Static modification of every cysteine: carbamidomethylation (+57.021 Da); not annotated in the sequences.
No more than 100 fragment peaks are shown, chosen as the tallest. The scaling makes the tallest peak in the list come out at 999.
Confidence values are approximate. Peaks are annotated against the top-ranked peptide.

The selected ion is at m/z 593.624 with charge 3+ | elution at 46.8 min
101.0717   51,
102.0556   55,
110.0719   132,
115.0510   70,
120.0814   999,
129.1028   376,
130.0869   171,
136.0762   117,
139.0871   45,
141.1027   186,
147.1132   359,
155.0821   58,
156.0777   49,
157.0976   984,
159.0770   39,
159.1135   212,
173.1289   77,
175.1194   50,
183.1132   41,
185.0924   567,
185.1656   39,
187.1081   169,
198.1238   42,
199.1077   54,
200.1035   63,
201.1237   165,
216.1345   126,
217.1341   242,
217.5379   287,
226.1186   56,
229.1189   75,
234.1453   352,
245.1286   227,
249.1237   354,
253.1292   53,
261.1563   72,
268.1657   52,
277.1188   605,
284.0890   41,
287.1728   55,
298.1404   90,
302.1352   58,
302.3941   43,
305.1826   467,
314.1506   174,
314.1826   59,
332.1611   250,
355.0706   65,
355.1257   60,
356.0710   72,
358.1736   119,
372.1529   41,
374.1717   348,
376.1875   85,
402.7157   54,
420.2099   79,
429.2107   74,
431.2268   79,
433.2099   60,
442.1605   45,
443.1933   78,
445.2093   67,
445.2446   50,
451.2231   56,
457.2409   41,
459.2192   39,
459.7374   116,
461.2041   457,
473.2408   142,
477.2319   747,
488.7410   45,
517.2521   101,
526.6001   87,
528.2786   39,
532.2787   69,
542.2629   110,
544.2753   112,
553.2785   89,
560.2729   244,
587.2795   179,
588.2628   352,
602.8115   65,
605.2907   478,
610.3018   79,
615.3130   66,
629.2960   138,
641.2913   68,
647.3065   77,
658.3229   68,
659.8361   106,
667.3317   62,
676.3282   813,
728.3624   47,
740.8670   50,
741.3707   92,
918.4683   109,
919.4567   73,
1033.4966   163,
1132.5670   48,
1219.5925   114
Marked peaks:
147.1132  y1 +K
234.1453  y2 +S
305.1826  y3 +A
420.2099  y4 +D
477.2319  y5 +G
605.2907  y6 +Q
676.3282  y7 +A
918.4683  y8 +K[+114.0429]
459.7374  y8++
1033.4966  y9 +D
517.2521  y9++
1132.5670  y10 +V
1219.5925  y11 +S
610.3018  y11++
659.8361  y12++ +V
185.0924  b2 +SP
332.1611  b3 +F
461.2041  b4 +E
560.2729  b5 +V
647.3065  b6 +S
129.1028  y1-H2O
130.0869  y1-NH3
216.1345  y2-H2O
287.1728  y3-H2O
459.2192  y5-H2O
587.2795  y6-H2O
588.2628  y6-NH3
658.3229  y7-H2O
451.2231  y8-NH3++
314.1506  b3-H2O
443.1933  b4-H2O
542.2629  b5-H2O
629.2960  b6-H2O
728.3624  b7-H2O
157.0976  a2
433.2099  a4
532.2787  a5
159.0770  internal AS
159.1135  internal VS-CO
187.1081  internal VS
200.1035  internal AQ
201.1237  internal EV-CO
217.1341  internal PF-CO
229.1189  internal EV
245.1286  internal PF
249.1237  internal FE-CO
277.1188  internal FE
302.1352  internal SVD
314.1826  internal K[+114.0429]A
358.1736  internal DK[+114.0429]
372.1529  internal AQGD
374.1717  internal PFE
376.1875  internal FEV
429.2107  internal DK[+114.0429]A
457.2409  internal VDK[+114.0429]
473.2408  internal PFEV
528.2786  internal VDK[+114.0429]A
544.2753  internal SVDK[+114.0429]
101.0717  imm. Q
102.0556  imm. E
120.0814  imm. F
Putative IDs:
  SPFEVSVDK[+114.0429]AQGDASK (near certain, 99%)
Formula: C75H119N21O29
Calculated mass: 1777.8483 Da
Intensity explained: 82%
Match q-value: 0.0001
Protein's organism: Homo sapiens
Neutral mass: 1777.850 Da
Order not shown by the fragments: S1-P2

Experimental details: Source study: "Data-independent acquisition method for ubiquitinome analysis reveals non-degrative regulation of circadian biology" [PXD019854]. The sample was sourced from Homo sapiens. The study develops a data-independent acquisition workflow for antibody-enriched diGly (ubiquitin remnant) peptides and applies it to TNF signaling and the circadian ubiquitinome in human cell lines. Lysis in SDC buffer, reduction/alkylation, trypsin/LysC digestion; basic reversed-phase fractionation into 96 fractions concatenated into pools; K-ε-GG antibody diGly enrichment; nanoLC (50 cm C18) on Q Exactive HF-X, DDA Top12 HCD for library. Sample conditions: strain: U2OS; material: cells; treatment: MG132 (proteasome inhibitor); dose: 10 µM; time: 4 h; medium: DMEM with 10% fetal bovine serum; extract: diGly (K-ε-GG) antibody enrichment; fraction: pool P2. Digestion of the proteins employed trypsin. The method of fragmentation was HCD.